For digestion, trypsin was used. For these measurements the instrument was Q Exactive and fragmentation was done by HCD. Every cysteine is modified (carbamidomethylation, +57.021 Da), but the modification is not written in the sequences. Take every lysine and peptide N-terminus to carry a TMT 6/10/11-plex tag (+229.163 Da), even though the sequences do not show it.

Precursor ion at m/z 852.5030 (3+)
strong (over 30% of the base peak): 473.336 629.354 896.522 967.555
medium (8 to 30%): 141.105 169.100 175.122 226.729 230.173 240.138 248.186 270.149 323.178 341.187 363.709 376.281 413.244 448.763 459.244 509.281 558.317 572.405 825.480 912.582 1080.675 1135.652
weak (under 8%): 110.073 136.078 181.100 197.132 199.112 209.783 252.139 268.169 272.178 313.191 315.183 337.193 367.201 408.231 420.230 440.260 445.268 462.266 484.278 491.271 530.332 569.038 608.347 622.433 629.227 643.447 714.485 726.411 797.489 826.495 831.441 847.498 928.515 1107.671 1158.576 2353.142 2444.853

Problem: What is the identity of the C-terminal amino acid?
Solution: Residue: lysine (K).

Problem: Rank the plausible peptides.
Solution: GGDVAPVAAPAPAATPAPTAAVPK (confidence 0.99)

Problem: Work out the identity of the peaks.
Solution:
141.105 → internal AP-CO
169.100 → internal AP
181.100 → internal TP-H2O
197.132 → internal PV
199.112 → internal TP
230.173 → tag ion
240.138 → internal AAP
252.139 → internal ATP-H2O
268.169 → internal VAP
270.149 → internal ATP
337.193 → internal APAP
341.187 → internal PAAT
367.201 → internal TPAP
376.281 → y1
408.231 → internal PAPAA
440.260 → internal PTAAV
459.244 → b3
473.336 → y2
509.281 → internal PAPAAT
558.317 → b4
572.405 → y3
629.354 → b5
643.447 → y4
714.485 → y5
726.411 → b6
797.489 → a7
825.480 → b7
826.495 → b7 13C
896.522 → b8
912.582 → y7
967.555 → b9
1080.675 → y9
1135.652 → b11